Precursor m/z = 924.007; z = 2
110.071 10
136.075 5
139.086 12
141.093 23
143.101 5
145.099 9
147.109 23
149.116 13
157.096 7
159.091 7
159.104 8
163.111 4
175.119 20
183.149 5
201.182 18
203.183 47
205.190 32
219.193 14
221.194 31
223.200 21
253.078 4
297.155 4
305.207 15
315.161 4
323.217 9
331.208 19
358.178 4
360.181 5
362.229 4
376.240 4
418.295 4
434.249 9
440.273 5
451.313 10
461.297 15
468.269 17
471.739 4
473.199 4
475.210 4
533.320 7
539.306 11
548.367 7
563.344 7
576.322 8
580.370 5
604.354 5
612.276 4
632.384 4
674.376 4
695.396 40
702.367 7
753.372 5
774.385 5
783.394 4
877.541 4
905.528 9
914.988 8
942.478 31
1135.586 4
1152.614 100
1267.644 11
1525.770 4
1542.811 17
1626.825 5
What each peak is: 1152.614 = y11+; 695.396 = b3+; 942.478 = y9+; 175.119 = y1+; 331.208 = y3+; 1267.644 = y12+; 905.528 = b5+; 914.988 = parent-H2O++; 563.344 = b2-NH3+; 159.091 = imm. W; 580.370 = b2+; 774.385 = y7+; 297.155 = internal-PAGA; 612.276 = internal-PAGAWE; 1135.586 = y11-NH3+; 877.541 = a5+; 471.739 = y9++
Sequence: FK[iTRAQ8plex]DPLPAGAWEGVR
Match probability: 80%
Also possible: none of these (20%)

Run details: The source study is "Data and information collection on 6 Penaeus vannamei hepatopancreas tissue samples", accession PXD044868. The sample comes from Penaeus vannamei. Sample conditions: material: hepatopancreas; treatment: white spot syndrome virus infection; time: 12 h post infection. Peptides were generated by digestion with trypsin. Tandem mass spectra were obtained on Q Exactive HF.